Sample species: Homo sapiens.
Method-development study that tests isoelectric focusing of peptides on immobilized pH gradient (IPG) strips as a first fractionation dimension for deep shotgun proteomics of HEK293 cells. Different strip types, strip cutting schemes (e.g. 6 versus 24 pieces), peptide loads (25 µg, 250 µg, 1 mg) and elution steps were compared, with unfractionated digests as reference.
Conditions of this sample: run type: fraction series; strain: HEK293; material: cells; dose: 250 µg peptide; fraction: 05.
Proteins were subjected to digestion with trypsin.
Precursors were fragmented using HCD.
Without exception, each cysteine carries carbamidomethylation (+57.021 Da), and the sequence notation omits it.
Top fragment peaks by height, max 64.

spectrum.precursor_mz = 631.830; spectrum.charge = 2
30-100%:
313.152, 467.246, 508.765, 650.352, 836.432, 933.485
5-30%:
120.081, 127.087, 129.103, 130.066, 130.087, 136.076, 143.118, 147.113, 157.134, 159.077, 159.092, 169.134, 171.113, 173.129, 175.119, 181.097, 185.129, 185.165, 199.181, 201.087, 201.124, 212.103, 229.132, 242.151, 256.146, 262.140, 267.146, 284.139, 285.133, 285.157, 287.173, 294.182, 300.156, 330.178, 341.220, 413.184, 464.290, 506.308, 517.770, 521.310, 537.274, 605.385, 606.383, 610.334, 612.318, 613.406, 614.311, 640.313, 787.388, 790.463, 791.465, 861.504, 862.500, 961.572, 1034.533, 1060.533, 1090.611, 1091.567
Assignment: [Carbamyl]-KGTPWEGGLFK
Est. probability: 0.99
Other possibilities: none
Modified residues: carbamylation on the N-terminus; Cleavages seen: 8 of 10; Taxon: Homo sapiens; Measured neutral mass: 1261.645 Da; Residues whose order the peaks leave open: K1-G2, G8-L9
Ion assignments:
- 120.081: imm. F
- 129.103: y1-H2O
- 130.087: y1-NH3
- 143.118: int GL-CO
- 147.113: y1
- 159.077: int GT
- 159.092: imm. W
- 171.113: int GL
- 212.103: b2-NH3
- 229.132: b2
- 256.146: int PW-CO
- 284.139: int PW
- 294.182: y2
- 313.152: b3-NH3
- 330.178: b3
- 413.184: int PWE
- 464.290: y4
- 467.246: y8²⁺
- 508.765: y9-H2O²⁺
- 517.770: y9²⁺
- 521.310: y5
- 537.274: y10-H2O²⁺
- 640.313: int PWEGGL
- 650.352: y6
- 836.432: y7
- 933.485: y8
- 1034.533: y9